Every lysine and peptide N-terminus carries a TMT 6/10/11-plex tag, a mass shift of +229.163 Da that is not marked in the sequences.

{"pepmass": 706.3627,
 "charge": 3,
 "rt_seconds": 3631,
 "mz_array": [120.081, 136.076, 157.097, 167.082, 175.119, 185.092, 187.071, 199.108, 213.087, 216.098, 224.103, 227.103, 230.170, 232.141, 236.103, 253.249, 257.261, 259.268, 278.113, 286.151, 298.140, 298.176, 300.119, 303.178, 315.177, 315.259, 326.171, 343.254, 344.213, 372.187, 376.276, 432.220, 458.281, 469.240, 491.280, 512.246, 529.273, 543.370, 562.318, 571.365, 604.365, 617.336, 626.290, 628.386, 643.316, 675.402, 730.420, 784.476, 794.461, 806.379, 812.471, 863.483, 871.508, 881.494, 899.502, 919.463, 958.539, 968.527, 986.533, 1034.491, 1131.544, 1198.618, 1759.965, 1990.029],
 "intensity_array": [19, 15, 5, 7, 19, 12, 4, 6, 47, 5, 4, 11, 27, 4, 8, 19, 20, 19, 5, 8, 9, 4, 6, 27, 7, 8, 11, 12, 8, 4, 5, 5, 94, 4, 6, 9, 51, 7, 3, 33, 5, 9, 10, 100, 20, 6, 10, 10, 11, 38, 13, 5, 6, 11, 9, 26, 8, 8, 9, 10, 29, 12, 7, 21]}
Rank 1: LN[Deamidated]IGPSSSPDIYNPEAGR (prob. 99%)
Modified residues: deamidation on N2
Chemical formula: C89[13C]4H146N23[15N]O32
Share of listed intensity explained: 79%
Residues the ladder does not order: P5-S6
Matched peaks: 136.08 imm(Y), 157.10 internal-PS-CO, 167.08 internal-PS-H2O, 175.12 y1, 185.09 internal-PS, 199.11 internal-PE-CO, 213.09 internal-PD, 227.10 internal-PE, 230.17 cleaved tag, 232.14 y2, 278.11 internal-YN, 286.15 y3-NH3, 298.14 internal-PEA, 300.12 internal-SPD, 303.18 y3, 315.26 a1, 326.17 internal-PDI, 343.25 b1, 432.22 y4, 458.28 b2, 512.25 y5-NH3, 529.27 y5, 543.37 a3, 571.37 b3, 626.29 y6-NH3, 628.39 b4, 643.32 y6, 784.48 a6, 794.46 b6-H2O, 806.38 y7, 812.47 b6, 871.51 a7, 881.49 b7-H2O, 899.50 b7, 919.46 y8, 958.54 a8, 968.53 b8-H2O, 986.53 b8, 1034.49 y9, 1131.54 y10, 1198.62 b10

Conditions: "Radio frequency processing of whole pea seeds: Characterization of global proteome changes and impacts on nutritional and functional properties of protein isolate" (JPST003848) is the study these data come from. organism=Lathyrus oleraceus subsp. oleraceus. For digestion, trypsin was used. The data come from Q Exactive.